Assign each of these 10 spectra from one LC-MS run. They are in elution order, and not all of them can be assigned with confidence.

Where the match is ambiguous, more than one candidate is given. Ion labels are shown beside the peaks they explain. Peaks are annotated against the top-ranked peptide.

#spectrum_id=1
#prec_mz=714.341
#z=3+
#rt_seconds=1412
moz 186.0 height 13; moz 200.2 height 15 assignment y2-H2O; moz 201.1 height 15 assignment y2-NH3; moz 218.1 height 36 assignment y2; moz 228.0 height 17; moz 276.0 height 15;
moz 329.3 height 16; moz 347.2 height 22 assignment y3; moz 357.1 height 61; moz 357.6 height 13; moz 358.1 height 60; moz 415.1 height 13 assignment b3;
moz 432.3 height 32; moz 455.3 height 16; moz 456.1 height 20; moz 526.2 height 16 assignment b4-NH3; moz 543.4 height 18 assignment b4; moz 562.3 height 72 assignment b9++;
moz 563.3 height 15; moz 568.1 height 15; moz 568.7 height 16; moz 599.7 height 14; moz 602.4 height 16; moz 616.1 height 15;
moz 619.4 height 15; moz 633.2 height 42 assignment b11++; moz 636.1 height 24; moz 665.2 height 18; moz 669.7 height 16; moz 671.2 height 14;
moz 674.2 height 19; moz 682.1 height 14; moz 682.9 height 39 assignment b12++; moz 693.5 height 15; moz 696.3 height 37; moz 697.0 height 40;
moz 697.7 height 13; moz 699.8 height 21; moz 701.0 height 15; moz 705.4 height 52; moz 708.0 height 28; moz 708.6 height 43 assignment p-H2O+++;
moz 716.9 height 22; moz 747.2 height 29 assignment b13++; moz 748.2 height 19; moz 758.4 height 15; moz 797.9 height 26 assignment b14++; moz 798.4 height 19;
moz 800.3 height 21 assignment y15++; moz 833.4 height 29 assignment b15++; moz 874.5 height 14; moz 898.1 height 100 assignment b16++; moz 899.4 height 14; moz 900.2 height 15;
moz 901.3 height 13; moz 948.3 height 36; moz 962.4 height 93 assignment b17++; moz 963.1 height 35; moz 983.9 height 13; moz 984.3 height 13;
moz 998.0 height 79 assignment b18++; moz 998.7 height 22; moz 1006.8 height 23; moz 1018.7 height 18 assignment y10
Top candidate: REEQPPRDDAAVETAEEAK
Certainty: near certain
Alternatives: none

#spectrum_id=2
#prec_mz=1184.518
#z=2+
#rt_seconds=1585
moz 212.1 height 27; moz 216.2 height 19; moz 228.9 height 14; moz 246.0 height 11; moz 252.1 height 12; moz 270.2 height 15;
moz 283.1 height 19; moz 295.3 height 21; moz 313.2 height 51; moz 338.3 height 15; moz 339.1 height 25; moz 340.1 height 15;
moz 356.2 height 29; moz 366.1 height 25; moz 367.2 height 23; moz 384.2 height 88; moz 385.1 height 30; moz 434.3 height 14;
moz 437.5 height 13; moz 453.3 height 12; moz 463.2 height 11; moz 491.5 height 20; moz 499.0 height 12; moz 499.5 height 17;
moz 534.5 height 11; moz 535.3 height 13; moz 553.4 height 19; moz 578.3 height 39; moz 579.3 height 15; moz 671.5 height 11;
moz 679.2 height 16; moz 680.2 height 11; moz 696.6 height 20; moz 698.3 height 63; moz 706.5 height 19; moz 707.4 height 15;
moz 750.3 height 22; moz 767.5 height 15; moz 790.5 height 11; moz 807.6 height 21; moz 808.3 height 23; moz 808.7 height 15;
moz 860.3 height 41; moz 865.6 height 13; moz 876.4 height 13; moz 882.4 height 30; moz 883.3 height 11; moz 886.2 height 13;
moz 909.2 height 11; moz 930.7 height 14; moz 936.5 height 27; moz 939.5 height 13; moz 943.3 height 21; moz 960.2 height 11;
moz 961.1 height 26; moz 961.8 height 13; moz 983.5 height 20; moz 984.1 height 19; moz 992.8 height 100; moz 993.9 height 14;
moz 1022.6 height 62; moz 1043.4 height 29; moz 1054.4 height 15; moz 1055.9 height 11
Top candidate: unidentified

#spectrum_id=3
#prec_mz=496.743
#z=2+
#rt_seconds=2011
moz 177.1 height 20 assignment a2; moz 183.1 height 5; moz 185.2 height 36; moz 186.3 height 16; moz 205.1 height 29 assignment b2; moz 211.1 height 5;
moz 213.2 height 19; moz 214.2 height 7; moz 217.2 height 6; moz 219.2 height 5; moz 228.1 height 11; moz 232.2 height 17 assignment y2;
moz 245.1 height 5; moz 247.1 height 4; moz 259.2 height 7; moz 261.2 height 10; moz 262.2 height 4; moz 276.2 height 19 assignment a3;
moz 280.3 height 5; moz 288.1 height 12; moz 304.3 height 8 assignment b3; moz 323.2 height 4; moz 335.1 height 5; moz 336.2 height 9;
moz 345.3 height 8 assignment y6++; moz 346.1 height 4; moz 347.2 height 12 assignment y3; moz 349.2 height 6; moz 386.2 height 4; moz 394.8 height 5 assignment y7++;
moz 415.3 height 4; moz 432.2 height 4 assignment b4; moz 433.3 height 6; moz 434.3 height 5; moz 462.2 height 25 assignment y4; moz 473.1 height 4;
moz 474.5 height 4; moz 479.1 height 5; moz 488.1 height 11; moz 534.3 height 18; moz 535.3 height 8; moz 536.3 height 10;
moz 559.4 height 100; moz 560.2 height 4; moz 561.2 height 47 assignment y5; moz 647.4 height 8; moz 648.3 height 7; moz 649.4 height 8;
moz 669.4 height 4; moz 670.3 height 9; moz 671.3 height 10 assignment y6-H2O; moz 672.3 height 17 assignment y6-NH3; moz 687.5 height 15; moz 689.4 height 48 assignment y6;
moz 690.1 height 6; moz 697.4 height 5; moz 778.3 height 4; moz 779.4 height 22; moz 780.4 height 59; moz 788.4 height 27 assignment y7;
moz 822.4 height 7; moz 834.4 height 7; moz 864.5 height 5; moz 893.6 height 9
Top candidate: GFVQVDDGR
Certainty: very likely
Alternatives: none

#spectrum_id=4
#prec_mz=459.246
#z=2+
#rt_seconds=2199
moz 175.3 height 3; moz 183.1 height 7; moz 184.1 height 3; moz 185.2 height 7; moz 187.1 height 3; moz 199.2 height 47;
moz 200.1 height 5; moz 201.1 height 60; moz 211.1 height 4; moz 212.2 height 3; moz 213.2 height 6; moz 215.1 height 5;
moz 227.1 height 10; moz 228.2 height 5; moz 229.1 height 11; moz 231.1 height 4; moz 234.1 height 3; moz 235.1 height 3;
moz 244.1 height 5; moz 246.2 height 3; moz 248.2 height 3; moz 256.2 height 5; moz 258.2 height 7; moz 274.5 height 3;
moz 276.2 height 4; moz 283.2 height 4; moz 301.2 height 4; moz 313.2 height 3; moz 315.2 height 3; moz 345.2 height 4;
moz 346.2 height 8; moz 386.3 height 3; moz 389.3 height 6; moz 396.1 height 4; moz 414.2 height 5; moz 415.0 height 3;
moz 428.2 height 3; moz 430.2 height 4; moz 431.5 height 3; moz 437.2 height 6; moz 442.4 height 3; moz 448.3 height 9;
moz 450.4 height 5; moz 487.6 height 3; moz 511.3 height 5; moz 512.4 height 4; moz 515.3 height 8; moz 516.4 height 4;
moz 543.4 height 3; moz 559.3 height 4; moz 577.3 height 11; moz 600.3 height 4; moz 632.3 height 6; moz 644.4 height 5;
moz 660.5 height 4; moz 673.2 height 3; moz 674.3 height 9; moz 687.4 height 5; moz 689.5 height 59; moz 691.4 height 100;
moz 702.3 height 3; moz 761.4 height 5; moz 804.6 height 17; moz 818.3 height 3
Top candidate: no confident match

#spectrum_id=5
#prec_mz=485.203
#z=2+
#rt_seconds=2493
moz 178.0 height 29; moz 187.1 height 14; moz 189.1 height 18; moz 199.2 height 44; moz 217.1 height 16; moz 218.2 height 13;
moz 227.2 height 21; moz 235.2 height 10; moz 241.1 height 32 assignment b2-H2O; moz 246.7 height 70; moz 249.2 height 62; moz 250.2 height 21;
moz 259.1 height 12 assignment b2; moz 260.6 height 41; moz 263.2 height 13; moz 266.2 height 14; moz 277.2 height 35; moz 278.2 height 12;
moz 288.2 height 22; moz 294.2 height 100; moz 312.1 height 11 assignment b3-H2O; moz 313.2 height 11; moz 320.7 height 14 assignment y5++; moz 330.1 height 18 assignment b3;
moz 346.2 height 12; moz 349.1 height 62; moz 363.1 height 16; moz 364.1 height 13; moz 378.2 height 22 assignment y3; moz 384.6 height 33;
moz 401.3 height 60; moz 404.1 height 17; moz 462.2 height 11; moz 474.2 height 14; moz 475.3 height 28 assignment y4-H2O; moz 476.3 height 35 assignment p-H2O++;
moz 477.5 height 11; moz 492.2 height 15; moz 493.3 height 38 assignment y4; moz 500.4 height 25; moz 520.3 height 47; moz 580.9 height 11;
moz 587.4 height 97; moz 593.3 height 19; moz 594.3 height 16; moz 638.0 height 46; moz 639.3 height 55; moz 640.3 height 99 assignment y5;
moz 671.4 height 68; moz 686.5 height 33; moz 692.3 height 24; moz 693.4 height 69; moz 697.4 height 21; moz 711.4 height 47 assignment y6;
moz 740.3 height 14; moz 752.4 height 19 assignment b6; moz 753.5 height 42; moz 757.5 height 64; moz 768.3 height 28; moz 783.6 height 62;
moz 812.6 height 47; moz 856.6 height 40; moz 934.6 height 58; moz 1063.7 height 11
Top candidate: (ac)-SEAFDC(cam)AK
Certainty: likely
Alternatives: none

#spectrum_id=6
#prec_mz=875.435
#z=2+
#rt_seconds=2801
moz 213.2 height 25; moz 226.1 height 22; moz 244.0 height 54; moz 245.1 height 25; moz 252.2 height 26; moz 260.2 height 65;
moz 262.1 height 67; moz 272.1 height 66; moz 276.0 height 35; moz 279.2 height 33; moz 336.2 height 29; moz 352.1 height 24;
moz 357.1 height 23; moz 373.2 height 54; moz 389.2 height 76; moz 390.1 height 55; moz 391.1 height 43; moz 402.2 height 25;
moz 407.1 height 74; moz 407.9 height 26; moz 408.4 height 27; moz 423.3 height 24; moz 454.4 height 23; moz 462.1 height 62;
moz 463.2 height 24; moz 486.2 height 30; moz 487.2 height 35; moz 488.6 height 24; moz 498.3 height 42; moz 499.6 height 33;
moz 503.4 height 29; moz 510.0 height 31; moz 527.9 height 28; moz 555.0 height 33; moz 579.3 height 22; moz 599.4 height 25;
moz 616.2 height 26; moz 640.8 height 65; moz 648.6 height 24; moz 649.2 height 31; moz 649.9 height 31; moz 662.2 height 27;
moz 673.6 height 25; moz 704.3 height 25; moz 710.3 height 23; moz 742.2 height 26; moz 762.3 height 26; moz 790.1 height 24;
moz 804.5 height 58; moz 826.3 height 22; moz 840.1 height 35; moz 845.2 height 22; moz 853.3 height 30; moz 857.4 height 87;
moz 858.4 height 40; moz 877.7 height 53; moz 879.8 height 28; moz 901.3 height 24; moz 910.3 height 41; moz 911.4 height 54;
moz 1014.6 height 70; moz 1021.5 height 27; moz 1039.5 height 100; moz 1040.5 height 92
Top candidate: not identified

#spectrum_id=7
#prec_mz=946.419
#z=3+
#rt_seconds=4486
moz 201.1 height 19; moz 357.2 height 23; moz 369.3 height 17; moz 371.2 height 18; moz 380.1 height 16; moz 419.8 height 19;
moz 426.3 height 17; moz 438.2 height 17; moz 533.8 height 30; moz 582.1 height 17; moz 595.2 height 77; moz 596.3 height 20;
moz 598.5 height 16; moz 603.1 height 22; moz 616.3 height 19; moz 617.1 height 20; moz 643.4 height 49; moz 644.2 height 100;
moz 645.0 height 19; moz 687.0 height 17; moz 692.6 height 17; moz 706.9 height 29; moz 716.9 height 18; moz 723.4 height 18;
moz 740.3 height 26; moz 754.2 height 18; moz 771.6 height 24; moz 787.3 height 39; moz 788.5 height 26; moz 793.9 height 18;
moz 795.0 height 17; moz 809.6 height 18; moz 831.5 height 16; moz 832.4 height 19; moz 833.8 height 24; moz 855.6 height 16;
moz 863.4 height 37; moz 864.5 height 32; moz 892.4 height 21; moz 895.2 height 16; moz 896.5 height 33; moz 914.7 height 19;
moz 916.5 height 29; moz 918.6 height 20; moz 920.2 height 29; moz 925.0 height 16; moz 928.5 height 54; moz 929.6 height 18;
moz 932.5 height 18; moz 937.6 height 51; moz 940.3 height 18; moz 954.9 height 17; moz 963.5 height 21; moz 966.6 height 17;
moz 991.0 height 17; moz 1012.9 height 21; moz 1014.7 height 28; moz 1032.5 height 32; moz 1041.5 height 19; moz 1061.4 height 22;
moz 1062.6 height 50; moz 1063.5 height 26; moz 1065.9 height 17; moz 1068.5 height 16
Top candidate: no reliable match

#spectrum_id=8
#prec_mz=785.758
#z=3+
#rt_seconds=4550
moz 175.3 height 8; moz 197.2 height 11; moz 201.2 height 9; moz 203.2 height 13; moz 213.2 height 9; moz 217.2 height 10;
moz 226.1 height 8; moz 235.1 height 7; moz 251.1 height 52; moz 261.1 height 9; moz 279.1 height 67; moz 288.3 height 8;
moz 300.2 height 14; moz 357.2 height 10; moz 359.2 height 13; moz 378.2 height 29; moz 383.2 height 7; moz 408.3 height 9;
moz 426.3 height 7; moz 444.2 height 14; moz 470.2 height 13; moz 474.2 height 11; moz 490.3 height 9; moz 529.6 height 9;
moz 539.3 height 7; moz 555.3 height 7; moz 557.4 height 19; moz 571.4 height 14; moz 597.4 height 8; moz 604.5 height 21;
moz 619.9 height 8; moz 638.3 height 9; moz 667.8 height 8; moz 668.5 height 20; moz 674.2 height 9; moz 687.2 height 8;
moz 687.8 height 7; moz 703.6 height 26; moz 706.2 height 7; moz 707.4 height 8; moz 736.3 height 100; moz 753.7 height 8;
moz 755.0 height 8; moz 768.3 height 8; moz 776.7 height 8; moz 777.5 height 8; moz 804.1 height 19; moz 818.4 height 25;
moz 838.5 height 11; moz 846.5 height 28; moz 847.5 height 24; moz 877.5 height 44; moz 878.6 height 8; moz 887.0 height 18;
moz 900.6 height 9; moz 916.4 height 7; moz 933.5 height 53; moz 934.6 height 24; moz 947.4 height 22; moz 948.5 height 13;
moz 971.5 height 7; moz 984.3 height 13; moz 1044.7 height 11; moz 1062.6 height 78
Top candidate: none found

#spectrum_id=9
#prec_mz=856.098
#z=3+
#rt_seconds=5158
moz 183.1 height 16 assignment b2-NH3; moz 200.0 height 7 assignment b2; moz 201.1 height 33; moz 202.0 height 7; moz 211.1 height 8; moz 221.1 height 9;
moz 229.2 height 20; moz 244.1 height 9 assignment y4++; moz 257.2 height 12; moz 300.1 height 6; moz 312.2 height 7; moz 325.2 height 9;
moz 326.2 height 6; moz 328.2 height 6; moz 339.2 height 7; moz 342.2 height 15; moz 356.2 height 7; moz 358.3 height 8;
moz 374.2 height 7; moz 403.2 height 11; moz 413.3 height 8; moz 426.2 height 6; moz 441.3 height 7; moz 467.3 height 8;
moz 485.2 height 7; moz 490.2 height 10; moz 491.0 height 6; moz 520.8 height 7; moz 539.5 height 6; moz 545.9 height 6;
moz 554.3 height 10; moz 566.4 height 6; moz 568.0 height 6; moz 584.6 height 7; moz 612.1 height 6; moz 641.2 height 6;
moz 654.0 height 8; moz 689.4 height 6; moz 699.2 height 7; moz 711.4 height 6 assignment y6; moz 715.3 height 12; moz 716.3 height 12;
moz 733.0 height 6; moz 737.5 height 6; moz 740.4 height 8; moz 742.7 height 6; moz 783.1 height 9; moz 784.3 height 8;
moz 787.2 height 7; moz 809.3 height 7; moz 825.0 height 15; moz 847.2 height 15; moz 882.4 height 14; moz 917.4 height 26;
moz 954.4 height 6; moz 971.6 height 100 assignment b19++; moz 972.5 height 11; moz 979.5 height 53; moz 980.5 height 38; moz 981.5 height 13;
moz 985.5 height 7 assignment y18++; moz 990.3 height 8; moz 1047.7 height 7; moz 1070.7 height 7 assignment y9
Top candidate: AQATPQSVPTSRGQSMDLSHRPSK
Certainty: toss-up
Alternatives: none

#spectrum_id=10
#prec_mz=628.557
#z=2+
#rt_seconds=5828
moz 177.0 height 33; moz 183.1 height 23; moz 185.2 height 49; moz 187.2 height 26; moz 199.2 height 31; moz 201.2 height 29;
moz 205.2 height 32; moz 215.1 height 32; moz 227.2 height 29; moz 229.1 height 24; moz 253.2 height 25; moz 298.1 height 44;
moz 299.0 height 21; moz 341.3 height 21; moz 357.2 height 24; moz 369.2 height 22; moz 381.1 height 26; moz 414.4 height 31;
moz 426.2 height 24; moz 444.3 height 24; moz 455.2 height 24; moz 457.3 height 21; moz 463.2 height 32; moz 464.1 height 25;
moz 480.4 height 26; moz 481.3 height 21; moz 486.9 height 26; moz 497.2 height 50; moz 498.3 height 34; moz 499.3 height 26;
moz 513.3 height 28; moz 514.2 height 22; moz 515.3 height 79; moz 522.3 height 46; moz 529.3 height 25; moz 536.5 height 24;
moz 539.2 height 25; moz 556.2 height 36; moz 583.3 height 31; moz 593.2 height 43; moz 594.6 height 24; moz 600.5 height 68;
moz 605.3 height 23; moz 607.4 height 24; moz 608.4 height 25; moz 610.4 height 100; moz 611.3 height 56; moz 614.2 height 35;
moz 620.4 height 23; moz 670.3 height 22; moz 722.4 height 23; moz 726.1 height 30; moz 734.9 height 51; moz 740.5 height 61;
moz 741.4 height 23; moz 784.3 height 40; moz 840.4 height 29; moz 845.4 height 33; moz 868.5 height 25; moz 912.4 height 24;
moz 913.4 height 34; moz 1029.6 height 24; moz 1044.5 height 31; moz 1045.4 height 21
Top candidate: unassigned

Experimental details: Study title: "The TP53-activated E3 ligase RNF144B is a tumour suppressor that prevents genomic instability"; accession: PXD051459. The sample material stems from Mus musculus. The study asks which proteins the TP53 target E3 ubiquitin ligase RNF144B controls during suppression of transformation. Oncogene-expressing (E1A and HRas G12V) mouse embryonic fibroblasts carrying a control shRNA against Renilla luciferase or an shRNA against Rnf144b were compared by label-free steady-state proteomics in three biological replicates each. Peptides were generated by digestion with trypsin. Setup: Orbitrap Eclipse, HCD. Expect fragment mass errors of up to 0.5 m/z.